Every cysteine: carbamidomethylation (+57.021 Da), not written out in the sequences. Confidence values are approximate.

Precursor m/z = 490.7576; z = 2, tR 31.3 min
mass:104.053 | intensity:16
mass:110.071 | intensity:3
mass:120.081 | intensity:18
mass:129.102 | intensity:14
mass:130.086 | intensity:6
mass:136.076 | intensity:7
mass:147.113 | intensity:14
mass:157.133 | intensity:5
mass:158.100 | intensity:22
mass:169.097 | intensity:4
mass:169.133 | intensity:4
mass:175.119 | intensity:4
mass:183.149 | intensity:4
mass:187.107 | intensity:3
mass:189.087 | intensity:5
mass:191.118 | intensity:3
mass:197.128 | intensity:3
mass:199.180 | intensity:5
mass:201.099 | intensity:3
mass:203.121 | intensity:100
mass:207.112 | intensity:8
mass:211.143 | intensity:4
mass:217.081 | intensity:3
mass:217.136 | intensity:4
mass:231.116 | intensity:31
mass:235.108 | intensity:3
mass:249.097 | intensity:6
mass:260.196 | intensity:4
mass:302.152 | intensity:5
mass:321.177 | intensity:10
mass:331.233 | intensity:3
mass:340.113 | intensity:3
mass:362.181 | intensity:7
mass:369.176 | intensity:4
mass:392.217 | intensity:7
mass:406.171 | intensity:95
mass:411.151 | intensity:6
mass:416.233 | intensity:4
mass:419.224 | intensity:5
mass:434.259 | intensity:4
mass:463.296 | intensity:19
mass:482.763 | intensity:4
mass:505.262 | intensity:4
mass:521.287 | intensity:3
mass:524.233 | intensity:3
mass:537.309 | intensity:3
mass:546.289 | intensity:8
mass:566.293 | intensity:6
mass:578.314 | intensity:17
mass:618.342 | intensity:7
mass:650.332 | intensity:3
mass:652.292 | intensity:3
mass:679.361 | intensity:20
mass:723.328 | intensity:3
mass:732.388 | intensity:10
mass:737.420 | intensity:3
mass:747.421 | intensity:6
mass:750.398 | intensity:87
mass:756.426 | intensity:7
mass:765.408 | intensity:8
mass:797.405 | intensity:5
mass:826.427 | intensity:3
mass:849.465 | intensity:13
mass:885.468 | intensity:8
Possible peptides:
1. MVATGSLSSK (confidence 99%)
Mods: none
Calculated mass: 979.5008 Da
Share of listed intensity explained: 50%
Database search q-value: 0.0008
Order not fixed by the main ion series: none
Peak labels: 104.053 = immonium M | 129.102 = y1-H2O+ | 130.086 = y1-NH3+ | 147.113 = y1+ | 203.121 = a2+ | 231.116 = b2+ | 302.152 = b3+ | 321.177 = y3+ | 416.233 = y9-H2O++ | 434.259 = y4+ | 521.287 = y5+ | 578.314 = y6+ | 679.361 = y7+ | 732.388 = y8-H2O+ | 750.398 = y8+ | 849.465 = y9+

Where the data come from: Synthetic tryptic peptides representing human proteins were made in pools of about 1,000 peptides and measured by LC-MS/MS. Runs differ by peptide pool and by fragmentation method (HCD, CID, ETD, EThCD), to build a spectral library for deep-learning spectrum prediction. Acquisition: HCD on Orbitrap Fusion ETD. Origin: chemical peptide synthesis.